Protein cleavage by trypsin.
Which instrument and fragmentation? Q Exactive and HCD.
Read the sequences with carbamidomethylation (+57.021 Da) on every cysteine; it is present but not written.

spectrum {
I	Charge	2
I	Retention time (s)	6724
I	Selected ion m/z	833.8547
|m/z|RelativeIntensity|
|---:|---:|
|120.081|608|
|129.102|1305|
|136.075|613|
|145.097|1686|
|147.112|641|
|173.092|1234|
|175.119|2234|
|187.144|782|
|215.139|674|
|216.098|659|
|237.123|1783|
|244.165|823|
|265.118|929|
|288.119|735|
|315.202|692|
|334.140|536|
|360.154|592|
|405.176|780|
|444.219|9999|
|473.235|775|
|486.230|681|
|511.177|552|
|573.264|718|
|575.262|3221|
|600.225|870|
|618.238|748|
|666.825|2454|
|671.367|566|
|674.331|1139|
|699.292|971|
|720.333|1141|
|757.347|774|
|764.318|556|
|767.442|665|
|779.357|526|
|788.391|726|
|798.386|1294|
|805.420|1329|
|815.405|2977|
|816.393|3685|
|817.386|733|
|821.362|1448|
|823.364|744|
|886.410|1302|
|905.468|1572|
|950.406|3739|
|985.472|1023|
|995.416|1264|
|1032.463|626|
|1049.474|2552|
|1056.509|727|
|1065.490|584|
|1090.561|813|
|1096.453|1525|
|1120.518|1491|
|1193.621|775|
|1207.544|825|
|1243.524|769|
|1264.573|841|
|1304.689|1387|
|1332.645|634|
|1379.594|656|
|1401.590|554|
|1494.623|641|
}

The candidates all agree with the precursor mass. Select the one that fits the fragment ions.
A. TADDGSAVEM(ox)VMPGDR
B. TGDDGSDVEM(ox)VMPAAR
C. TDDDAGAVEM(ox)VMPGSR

It is A, TADDGSAVEM(ox)VMPGDR. b and y ions that find a matching peak: 15 for A, 1 for B and 1 for C.

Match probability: 0.99
Peak assignments: 145.097 is a2 | 173.092 is b2 | 175.119 is y1 | 216.098 is int. GSA | 288.119 is b3 | 444.219 is y4 | 575.262 is y5 | 600.225 is b7-H2O | 618.238 is b7 | 674.331 is y6 | 699.292 is b8-H2O | 821.362 is y7 | 886.410 is y8-CH4SO | 950.406 is y8 | 985.472 is y9-CH4SO | 1049.474 is y9 | 1056.509 is y10-CH4SO | 1120.518 is y10 | 1207.544 is y11 | 1264.573 is y12 | 1379.594 is y13 | 1494.623 is y14